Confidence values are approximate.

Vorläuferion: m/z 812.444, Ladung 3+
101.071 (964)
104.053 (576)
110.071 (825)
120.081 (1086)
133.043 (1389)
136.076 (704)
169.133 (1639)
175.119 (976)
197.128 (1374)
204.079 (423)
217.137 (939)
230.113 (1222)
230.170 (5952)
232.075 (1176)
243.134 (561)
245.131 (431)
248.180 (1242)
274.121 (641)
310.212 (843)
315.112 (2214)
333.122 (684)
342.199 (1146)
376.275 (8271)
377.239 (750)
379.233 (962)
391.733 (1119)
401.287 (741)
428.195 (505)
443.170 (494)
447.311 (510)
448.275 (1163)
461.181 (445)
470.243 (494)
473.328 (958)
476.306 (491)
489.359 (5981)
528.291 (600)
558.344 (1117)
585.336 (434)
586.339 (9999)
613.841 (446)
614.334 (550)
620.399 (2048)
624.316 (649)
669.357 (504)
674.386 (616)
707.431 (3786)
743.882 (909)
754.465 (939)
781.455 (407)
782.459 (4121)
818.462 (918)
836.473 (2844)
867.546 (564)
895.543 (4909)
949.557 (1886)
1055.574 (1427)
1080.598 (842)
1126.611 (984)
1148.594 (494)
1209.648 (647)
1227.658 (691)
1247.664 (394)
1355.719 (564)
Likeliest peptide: [TMT6plex]-AGK[Succinyl]PVIC[Carbamidomethyl]ATQMLESMIK[TMT6plex] [very likely, 90%]
Modified residues: a TMT 6/10/11-plex tag on the N-terminus, succinylation on K3, carbamidomethylation on C7 and a TMT 6/10/11-plex tag on K17
Chemical formula: C100[13C]8H185N23[15N]2O31S3
Protein match: Pyruvate kinase PKM (Pkm, P52480)
Taxon: Mus musculus
Observed mass: 2434.310 Da
Residues the ladder does not order: A1-K3
Ion assignments: 376.275 y1; 489.359 y2; 620.399 y3; 707.431 y4; 836.473 y5; 949.557 y6; 1080.598 y7; 586.339 b3; 342.199 b4(2+); 782.459 b5; 391.733 b5(2+); 895.543 b6; 448.275 b6(2+); 1055.574 b7; 528.291 b7(2+); 1126.611 b8; 1227.658 b9; 614.334 b9(2+); 1355.719 b10; 743.882 b11(2+); 818.462 y5-18; 1209.648 b9-18; 669.357 b10-18(2+); 558.344 a3; 754.465 a5; 867.546 a6; 169.133 internal-PV-28; 197.128 internal-PV; 204.079 internal-C[Carbamidomethyl]A-28; 217.137 internal-ML-28; 230.113 internal-TQ; 232.075 internal-C[Carbamidomethyl]A; 243.134 internal-LE; 245.131 internal-ML; 274.121 internal-IC[Carbamidomethyl]; 310.212 internal-PVI; 315.112 internal-C[Carbamidomethyl]AT-18; 333.122 internal-C[Carbamidomethyl]AT; 461.181 internal-C[Carbamidomethyl]ATQ; 470.243 internal-PVIC[Carbamidomethyl]; 101.071 imm. Q; 104.053 imm. M; 133.043 imm. C(cam); 230.170 tag ion

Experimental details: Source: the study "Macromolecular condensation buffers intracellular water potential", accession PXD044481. Species sampled: Mus musculus. Experimental condition: material: primary lung fibroblasts; tmt channels: control, hypoosmotic, hyperosmotic, low temperature, high temperature (duplicates) mixed in one run. Protein digestion was performed with trypsin. Precursors were fragmented using HCD; instrument: Q Exactive.